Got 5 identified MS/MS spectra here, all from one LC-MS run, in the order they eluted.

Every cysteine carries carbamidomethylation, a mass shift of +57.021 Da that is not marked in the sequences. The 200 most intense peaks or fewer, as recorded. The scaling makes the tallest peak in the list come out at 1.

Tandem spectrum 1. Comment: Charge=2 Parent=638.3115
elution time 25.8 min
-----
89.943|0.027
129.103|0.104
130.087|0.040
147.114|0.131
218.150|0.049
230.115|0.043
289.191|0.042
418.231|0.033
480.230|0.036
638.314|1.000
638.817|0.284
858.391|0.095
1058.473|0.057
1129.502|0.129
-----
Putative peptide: TQIDREDEAAK, 98%
Chemical formula: C51H86N16O22; Monoisotopic mass: 1274.6103 Da; Error: -1.4 ppm; Matched intensity: 97%; Order not fixed by the main ion series: T1-Q2, I3-D7
Peak labels:
129.103  y1-H2O
130.087  y1-NH3
147.114  y1
218.150  y2
230.115  b2
289.191  y3
418.231  y4
638.314  prec^2+
638.817  prec^2+ 13C
858.391  b7
1058.473  b9
1129.502  b10

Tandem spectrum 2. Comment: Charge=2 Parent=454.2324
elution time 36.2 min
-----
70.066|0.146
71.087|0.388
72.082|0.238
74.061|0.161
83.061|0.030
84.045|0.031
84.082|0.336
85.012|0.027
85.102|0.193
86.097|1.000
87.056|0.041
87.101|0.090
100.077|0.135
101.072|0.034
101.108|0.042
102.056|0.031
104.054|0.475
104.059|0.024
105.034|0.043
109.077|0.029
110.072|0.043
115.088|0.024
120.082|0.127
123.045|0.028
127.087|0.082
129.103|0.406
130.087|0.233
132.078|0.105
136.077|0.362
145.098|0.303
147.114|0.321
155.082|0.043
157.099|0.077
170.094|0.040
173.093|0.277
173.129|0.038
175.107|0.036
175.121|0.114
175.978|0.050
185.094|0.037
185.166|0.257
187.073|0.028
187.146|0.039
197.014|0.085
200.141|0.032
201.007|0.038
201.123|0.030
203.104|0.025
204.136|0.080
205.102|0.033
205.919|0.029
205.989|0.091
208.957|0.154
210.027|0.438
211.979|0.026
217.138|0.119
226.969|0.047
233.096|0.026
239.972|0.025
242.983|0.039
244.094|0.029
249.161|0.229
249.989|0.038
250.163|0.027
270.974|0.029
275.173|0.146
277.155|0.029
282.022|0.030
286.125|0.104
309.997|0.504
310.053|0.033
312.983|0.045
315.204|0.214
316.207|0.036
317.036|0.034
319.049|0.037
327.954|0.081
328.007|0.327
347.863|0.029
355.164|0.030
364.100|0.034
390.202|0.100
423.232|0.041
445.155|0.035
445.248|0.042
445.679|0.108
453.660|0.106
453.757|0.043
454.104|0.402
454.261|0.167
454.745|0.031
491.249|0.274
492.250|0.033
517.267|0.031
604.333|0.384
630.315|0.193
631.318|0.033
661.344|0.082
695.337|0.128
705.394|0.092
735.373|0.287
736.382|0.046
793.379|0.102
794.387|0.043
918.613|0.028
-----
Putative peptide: ATMLTDAGK, 99%
Chemical formula: C37H66N10O14S; Monoisotopic mass: 906.4481 Da; Error: +2.4 ppm; Matched intensity: 40%; Order not fixed by the main ion series: A1-T2
Peak labels:
74.061  imm T
84.082  imm K-NH3
86.097  imm L/I
87.101  imm L/I 13C
101.108  imm K
104.054  imm M
129.103  y1-H2O
130.087  y1-NH3
145.098  a2
147.114  y1
155.082  b2-H2O
173.093  b2
204.136  y2
244.094  DAG internal
275.173  y3
286.125  b3-H2O
390.202  y4
491.249  y5
492.250  y5 13C
604.333  y6
735.373  y7
736.382  y7 13C

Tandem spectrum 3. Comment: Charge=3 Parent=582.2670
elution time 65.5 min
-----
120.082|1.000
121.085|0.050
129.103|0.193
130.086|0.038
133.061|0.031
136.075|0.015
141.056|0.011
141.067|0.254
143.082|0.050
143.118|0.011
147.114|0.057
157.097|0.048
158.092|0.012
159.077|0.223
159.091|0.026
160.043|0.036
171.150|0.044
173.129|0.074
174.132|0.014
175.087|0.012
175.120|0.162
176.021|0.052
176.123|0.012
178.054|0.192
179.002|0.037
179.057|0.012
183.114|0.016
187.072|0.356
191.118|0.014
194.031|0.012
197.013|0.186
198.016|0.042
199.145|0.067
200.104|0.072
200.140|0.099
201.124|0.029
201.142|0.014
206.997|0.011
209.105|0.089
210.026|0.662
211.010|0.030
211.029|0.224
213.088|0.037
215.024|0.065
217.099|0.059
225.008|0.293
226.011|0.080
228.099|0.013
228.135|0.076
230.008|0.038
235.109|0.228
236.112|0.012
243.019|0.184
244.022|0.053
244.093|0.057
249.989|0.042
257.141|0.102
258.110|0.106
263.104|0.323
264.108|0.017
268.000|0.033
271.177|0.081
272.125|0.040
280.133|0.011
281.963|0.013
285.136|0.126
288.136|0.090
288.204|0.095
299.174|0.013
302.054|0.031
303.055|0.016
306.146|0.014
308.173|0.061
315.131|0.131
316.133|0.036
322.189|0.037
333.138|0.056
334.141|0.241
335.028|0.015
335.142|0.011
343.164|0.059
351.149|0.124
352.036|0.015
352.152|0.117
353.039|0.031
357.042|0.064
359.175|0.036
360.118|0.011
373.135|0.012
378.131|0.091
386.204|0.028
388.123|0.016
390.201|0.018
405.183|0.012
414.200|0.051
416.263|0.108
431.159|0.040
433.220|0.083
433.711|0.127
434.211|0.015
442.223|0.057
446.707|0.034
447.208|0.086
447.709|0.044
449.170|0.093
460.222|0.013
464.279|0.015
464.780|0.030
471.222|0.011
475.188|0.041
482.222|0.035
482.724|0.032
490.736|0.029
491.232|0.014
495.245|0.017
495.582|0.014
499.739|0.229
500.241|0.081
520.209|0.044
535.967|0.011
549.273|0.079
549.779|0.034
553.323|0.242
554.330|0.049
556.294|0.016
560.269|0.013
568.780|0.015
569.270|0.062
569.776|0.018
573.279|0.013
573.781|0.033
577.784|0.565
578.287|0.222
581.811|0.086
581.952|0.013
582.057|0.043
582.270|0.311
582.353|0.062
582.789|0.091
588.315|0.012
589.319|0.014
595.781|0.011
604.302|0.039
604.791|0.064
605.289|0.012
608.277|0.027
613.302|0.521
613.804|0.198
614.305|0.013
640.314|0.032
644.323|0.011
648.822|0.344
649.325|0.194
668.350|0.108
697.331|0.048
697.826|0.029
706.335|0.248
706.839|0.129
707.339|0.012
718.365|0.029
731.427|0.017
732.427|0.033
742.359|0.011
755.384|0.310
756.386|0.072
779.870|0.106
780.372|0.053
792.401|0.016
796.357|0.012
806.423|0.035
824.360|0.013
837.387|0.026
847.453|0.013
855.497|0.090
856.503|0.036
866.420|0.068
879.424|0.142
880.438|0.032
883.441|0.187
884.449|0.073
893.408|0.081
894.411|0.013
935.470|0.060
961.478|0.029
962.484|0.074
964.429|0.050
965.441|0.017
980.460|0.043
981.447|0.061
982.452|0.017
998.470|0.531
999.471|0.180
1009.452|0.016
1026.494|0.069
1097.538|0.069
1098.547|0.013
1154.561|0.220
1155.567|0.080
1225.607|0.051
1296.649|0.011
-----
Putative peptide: ADFDAAGVDQSDHQIR, 99%
Chemical formula: C72H109N23O28; Monoisotopic mass: 1743.7812 Da; Error: -1.2 ppm; Matched intensity: 63%; Order not fixed by the main ion series: none
Peak labels:
120.082  imm F
121.085  imm F 13C
129.103  GV-CO internal
143.082  AA internal
157.097  GV internal
158.092  y1-NH3
159.077  a2
175.120  y1
176.123  y1 13C
187.072  b2
200.104  AAG internal
228.135  AGV internal
235.109  DF-CO internal
236.112  DF-CO internal 13C
244.093  DQ internal
258.110  DAA internal
263.104  DF internal
264.108  DF internal 13C
271.177  y2-NH3
272.125  GVD internal
288.204  y2
299.174  AAGV internal
306.146  a3
315.131  DAAG internal
316.133  DAAG internal 13C
334.141  b3
335.142  b3 13C
343.164  VDQ internal
378.131  DFD internal
416.263  y3
431.159  b4-H2O
433.220  y7-H2O^2+
433.711  y7-NH3^2+
434.211  y7-NH3^2+ 13C
442.223  y7^2+
449.170  b4
490.736  y8-H2O^2+
499.739  y8^2+
500.241  y8^2+ 13C
520.209  b5
549.273  y9^2+
549.779  y9^2+ 13C
553.323  y4
554.330  y4 13C
568.780  y10-H2O^2+
569.270  y10-NH3^2+
569.776  y10-NH3^2+ 13C
577.784  y10^2+
578.287  y10^2+ 13C
582.270  prec^3+
604.302  y11-H2O^2+
604.791  y11-NH3^2+
605.289  y11-NH3^2+ 13C
613.302  y11^2+
613.804  y11^2+ 13C
614.305  y11^2+ 13C2
640.314  y12-NH3^2+
648.822  y12^2+
649.325  y12^2+ 13C
668.350  y5
697.331  y13-H2O^2+
706.335  y13^2+
706.839  y13^2+ 13C
707.339  y13^2+ 13C2
755.384  y6
756.386  y6 13C
779.870  y14^2+
780.372  y14^2+ 13C
837.387  y15^2+
866.420  y7-NH3
883.441  y7
884.449  y7 13C
980.460  y8-H2O
981.447  y8-NH3
982.452  y8-NH3 13C
998.470  y8
999.471  y8 13C
1097.538  y9
1098.547  y9 13C
1154.561  y10
1155.567  y10 13C
1225.607  y11

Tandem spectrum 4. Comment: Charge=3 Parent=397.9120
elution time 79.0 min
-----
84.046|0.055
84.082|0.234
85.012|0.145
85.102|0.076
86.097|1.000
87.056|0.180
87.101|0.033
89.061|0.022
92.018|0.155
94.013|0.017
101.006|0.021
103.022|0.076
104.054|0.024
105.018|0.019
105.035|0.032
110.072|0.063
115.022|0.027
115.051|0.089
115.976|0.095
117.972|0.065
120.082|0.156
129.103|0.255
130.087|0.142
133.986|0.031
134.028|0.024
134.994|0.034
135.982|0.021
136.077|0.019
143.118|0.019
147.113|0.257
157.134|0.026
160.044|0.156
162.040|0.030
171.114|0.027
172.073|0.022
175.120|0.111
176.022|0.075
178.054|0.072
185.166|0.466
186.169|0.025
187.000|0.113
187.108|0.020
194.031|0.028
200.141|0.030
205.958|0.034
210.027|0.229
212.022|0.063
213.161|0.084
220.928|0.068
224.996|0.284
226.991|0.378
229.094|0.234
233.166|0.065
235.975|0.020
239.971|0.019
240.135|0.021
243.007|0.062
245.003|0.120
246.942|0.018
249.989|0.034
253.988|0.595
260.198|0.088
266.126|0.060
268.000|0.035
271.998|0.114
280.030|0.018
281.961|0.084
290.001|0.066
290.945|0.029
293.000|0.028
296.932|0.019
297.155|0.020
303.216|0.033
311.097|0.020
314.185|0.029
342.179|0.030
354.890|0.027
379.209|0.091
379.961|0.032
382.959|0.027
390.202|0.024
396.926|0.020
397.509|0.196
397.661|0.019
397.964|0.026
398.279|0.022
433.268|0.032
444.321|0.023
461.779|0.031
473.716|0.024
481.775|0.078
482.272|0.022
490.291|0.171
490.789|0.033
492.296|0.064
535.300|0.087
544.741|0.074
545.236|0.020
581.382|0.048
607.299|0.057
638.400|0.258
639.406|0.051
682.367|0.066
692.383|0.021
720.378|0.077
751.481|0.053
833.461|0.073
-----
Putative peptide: VLGGNLGHAIIK, 99%
Chemical formula: C54H94N16O14; Monoisotopic mass: 1190.7135 Da; Error: +0.5 ppm; Matched intensity: 43%; Order not fixed by the main ion series: V1-L2, A9-I10
Peak labels:
84.082  imm K-NH3
86.097  imm L/I
87.056  imm N
87.101  imm L/I 13C
110.072  imm H
129.103  y1-H2O
130.087  y1-NH3
147.113  y1
185.166  a2
186.169  a2 13C
213.161  b2
229.094  GGN internal
260.198  y2
266.126  GHA internal
342.179  LGGN internal
379.209  LGHA internal
433.268  y8^2+
444.321  y4
461.779  y9^2+
481.775  y10-NH3^2+
490.291  y10^2+
490.789  y10^2+ 13C
581.382  y5
638.400  y6
639.406  y6 13C
751.481  y7

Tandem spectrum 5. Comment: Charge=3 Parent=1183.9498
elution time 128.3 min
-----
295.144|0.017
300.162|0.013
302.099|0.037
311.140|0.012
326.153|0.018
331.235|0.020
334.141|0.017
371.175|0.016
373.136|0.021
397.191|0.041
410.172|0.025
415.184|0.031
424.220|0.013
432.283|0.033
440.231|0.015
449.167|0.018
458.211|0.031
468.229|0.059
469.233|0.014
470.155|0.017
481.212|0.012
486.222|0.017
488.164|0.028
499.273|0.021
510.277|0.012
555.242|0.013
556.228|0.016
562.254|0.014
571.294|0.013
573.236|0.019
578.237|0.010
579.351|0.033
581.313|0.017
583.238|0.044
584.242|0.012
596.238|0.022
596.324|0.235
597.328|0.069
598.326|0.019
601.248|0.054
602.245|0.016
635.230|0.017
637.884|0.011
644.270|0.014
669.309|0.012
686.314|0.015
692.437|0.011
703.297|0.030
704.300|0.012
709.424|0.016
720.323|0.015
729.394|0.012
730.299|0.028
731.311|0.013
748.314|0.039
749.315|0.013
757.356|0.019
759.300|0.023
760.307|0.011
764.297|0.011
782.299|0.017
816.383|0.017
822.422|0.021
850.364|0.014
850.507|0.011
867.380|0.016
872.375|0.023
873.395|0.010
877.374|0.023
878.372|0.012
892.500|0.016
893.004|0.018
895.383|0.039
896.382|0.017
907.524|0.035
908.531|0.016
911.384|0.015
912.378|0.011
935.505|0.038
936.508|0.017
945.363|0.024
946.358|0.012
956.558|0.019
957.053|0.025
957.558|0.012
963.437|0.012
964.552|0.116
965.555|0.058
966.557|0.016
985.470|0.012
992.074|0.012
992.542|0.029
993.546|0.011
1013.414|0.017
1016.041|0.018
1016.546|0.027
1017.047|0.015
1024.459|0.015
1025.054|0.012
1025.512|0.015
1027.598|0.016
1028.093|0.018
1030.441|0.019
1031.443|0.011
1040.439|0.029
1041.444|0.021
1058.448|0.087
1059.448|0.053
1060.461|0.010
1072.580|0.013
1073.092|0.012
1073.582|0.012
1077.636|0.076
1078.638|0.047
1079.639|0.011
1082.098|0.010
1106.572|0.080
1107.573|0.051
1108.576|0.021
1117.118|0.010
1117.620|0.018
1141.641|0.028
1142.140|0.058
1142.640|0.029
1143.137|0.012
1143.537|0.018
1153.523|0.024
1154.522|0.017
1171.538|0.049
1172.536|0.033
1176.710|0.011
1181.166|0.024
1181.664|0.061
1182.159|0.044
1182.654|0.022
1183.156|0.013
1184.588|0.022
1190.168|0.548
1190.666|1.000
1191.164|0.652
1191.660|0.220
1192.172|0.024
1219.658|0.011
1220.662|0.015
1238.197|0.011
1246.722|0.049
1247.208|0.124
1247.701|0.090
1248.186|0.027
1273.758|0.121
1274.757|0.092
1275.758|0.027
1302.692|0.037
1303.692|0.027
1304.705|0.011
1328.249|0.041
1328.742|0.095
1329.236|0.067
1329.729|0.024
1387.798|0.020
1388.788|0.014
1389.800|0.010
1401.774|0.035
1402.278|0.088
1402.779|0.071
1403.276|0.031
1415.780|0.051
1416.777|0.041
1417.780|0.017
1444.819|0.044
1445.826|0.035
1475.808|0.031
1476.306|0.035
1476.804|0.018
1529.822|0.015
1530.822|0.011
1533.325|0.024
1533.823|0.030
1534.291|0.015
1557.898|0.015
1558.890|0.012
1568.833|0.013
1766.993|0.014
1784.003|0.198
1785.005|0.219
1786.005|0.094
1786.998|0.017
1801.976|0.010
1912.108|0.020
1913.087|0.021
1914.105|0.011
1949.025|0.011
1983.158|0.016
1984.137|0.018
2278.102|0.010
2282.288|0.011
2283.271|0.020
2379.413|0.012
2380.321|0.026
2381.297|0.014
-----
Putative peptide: LGEDADFFYLPPMAAKPELGNPVLGGGTLFTIAK, 99%
Chemical formula: C166H253N37O47S; Monoisotopic mass: 3548.8265 Da; Error: +0.3 ppm; Matched intensity: 76%; Order not fixed by the main ion series: L1-E3, P12-M13, P17-E18, G27-T28, I32-K34
Peak labels:
295.144  FF internal
300.162  b3
302.099  GED internal
311.140  FY internal
326.153  PPM internal
331.235  y3
334.141  ADF internal
371.175  PMAA internal
373.136  GEDA internal
397.191  PPMA internal
410.172  DFF internal
415.184  b4
432.283  y4
449.167  DADF internal
458.211  FFY internal
468.229  PPMAA internal
469.233  PPMAA internal 13C
481.212  ADFF internal
486.222  b5
499.273  PMAAK internal
571.294  FFYL internal
573.236  DFFY internal
579.351  y5
583.238  b6-H2O
584.242  b6-H2O 13C
596.324  PPMAAK internal
597.328  PPMAAK internal 13C
598.326  PPMAAK internal 13C2
601.248  b6
692.437  y6
720.323  a7
730.299  b7-H2O
748.314  b7
749.315  b7 13C
850.507  y8
877.374  b8-H2O
878.372  b8-H2O 13C
892.500  y18^2+
893.004  y18^2+ 13C
895.383  b8
896.382  b8 13C
907.524  y9
908.531  y9 13C
956.558  y19^2+
957.053  y19^2+ 13C
957.558  y19^2+ 13C2
964.552  y10
965.555  y10 13C
966.557  y10 13C2
992.074  y20^2+
1027.598  y21^2+
1028.093  y21^2+ 13C
1040.439  b9-H2O
1041.444  b9-H2O 13C
1058.448  b9
1059.448  b9 13C
1077.636  y11
1078.638  y11 13C
1079.639  y11 13C2
1141.641  y23^2+
1142.140  y23^2+ 13C
1142.640  y23^2+ 13C2
1143.137  y23^2+ 13C3
1143.537  a10
1153.523  b10-H2O
1154.522  b10-H2O 13C
1171.538  b10
1172.536  b10 13C
1176.710  y12
1181.166  y24-H2O^2+
1181.664  y24-NH3^2+
1182.159  y24-NH3^2+ 13C
1182.654  y24-NH3^2+ 13C2
1183.156  y24-NH3^2+ 13C3
1190.168  y24^2+
1190.666  y24^2+ 13C
1191.164  y24^2+ 13C2
1191.660  y24^2+ 13C3
1238.197  y25-NH3^2+
1246.722  y25^2+
1273.758  y13
1274.757  y13 13C
1275.758  y13 13C2
1328.249  y26^2+
1328.742  y26^2+ 13C
1329.236  y26^2+ 13C2
1329.729  y26^2+ 13C3
1387.798  y14
1401.774  y27^2+
1402.278  y27^2+ 13C
1402.779  y27^2+ 13C2
1403.276  y27^2+ 13C3
1444.819  y15
1445.826  y15 13C
1557.898  y16
1558.890  y16 13C
1766.993  y18-NH3
1784.003  y18
1785.005  y18 13C
1786.005  y18 13C2
1786.998  y18 13C3
1912.108  y19
1983.158  y20
2282.288  y23

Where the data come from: Enzyme: trypsin. The peptides were measured on Q Exactive.